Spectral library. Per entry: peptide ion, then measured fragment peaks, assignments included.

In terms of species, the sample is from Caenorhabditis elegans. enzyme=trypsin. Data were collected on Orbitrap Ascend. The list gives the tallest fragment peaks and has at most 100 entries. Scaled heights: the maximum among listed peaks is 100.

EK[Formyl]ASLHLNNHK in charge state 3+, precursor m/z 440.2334
moz=102.055, rel=9, annotation=a1
moz=110.071, rel=37, annotation=imm(H)
moz=112.076, rel=89
moz=116.071, rel=2
moz=120.568, rel=5
moz=120.573, rel=5
moz=129.066, rel=14
moz=129.102, rel=18, annotation=y1-H2O
moz=130.086, rel=10, annotation=y1-NH3
moz=143.082, rel=2
moz=143.483, rel=4
moz=147.113, rel=13, annotation=y1
moz=156.077, rel=4
moz=159.077, rel=3, annotation=internal-AS
moz=159.092, rel=4
moz=160.042, rel=3
moz=161.092, rel=3
moz=173.129, rel=6
moz=175.119, rel=10
moz=187.108, rel=2
moz=189.087, rel=3
moz=196.126, rel=3
moz=211.010, rel=5
moz=215.139, rel=5
moz=223.156, rel=3, annotation=internal-LH-CO
moz=240.134, rel=20
moz=251.151, rel=7, annotation=internal-LH
moz=254.150, rel=3
moz=256.129, rel=4
moz=266.161, rel=5, annotation=y2-H2O
moz=268.129, rel=68, annotation=b2-H2O
moz=284.124, rel=3
moz=284.172, rel=5, annotation=y2
moz=286.140, rel=4, annotation=b2
moz=305.937, rel=5
moz=317.657, rel=3
moz=320.172, rel=3, annotation=internal-SLH-H2O
moz=335.150, rel=2
moz=338.182, rel=6, annotation=internal-SLH
moz=339.166, rel=14, annotation=b3-H2O
moz=365.199, rel=8
moz=372.698, rel=9
moz=373.192, rel=10, annotation=y6-NH3++
moz=381.225, rel=5
moz=381.704, rel=39, annotation=y6++
moz=389.251, rel=2
moz=391.212, rel=3
moz=396.946, rel=4
moz=398.212, rel=3, annotation=y3
moz=408.187, rel=4
moz=409.218, rel=9, annotation=internal-ASLH
moz=412.717, rel=4
moz=419.229, rel=3
moz=421.722, rel=5
moz=424.899, rel=6
moz=425.233, rel=6
moz=426.198, rel=2, annotation=b4-H2O
moz=428.558, rel=4
moz=429.239, rel=3
moz=430.230, rel=7
moz=431.176, rel=5
moz=434.230, rel=16, annotation=parent-H2O+++
moz=438.246, rel=14, annotation=y7++
moz=444.228, rel=4
moz=453.232, rel=4
moz=464.244, rel=4
moz=472.756, rel=9, annotation=y8-H2O++
moz=473.252, rel=10, annotation=y8-NH3++
moz=479.235, rel=8, annotation=internal-HLNN
moz=481.762, rel=54, annotation=y8++
moz=490.301, rel=6
moz=494.248, rel=2, annotation=y4-H2O
moz=495.232, rel=4, annotation=y4-NH3
moz=497.248, rel=4
moz=499.272, rel=3
moz=499.764, rel=5
moz=508.275, rel=23, annotation=y9-H2O++
moz=512.257, rel=13, annotation=y4
moz=517.281, rel=100, annotation=y9++
moz=522.303, rel=4
moz=531.283, rel=3
moz=577.331, rel=11
moz=586.799, rel=3, annotation=b10++
moz=595.326, rel=11, annotation=y10++
moz=607.332, rel=6
moz=608.315, rel=7, annotation=y5-NH3
moz=616.295, rel=3
moz=625.341, rel=31, annotation=y5
moz=634.303, rel=3
moz=676.339, rel=3, annotation=b6-H2O
moz=678.381, rel=6
moz=729.385, rel=3
moz=744.389, rel=4
moz=745.379, rel=4, annotation=y6-NH3
moz=750.390, rel=5
moz=762.401, rel=18, annotation=y6
moz=765.408, rel=4
moz=816.409, rel=2
moz=887.449, rel=4
moz=905.459, rel=4
ID confidence: highly likely, 90%